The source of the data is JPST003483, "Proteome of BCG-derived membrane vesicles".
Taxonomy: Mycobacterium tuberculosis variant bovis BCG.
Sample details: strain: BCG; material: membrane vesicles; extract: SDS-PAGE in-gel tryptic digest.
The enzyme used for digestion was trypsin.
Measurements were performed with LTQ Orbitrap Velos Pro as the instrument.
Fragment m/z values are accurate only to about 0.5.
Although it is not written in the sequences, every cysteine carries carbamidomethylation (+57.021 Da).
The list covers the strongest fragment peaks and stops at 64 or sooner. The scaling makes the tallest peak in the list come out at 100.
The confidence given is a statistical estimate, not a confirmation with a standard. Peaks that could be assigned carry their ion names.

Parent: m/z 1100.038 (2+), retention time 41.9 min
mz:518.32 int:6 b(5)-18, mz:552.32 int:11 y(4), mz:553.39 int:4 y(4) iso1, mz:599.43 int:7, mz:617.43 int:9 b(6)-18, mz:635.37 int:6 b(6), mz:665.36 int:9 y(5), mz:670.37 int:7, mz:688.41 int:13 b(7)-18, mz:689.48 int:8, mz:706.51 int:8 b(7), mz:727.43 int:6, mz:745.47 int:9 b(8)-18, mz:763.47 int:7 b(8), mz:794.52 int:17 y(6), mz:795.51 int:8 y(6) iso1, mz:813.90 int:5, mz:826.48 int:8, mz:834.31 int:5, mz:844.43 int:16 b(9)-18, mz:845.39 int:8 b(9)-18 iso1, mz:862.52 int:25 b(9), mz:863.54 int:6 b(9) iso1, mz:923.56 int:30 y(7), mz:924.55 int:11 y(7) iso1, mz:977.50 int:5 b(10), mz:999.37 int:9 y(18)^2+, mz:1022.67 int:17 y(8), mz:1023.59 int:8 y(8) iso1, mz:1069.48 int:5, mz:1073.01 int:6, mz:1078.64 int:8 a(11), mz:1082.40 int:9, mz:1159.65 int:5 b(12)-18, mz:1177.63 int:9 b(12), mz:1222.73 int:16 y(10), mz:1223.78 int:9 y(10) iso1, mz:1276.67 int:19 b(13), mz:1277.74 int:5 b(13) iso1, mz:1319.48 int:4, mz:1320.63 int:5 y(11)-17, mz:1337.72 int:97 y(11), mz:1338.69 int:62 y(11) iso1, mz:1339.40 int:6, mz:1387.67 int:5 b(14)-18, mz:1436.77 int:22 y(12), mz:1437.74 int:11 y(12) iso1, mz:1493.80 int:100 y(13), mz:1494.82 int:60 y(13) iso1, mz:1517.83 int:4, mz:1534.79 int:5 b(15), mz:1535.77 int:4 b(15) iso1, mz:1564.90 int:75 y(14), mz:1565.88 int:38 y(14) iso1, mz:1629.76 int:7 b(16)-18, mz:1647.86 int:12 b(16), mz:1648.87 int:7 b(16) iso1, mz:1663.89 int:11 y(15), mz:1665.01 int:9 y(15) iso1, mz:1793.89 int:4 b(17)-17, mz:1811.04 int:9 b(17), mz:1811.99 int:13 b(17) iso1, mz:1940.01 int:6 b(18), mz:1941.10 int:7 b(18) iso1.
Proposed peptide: TTFADVAGVDEAVEELYEIK
ID confidence: high, 99%
Mods: none
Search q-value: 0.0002
Source protein: ATP-dependent zinc metalloprotease FtsH (ftsH, P9WQN3)
Location: 160-179
Neutral mass: 2198.061 Da
Stretches of unproven order: F3-D5, E11-A12, I19-K20